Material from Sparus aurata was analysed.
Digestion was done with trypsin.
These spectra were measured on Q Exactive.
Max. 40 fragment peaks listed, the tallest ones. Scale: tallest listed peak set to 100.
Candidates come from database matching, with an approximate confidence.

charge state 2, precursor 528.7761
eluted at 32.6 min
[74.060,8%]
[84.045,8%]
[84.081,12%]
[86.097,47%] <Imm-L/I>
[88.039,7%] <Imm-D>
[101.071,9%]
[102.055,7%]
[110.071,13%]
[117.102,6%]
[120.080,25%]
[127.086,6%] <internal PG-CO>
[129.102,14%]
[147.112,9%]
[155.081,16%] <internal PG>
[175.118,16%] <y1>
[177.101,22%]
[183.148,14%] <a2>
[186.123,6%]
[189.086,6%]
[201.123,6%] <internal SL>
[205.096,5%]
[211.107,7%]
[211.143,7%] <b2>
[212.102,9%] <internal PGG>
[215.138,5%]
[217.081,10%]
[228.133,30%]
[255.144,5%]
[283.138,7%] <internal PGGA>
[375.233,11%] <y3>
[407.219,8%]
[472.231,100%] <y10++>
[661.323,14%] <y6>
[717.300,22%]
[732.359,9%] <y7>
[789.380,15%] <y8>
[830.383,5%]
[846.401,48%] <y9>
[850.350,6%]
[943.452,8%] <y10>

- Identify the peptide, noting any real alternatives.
  LPGGAGNDSLR
Conf.: 99%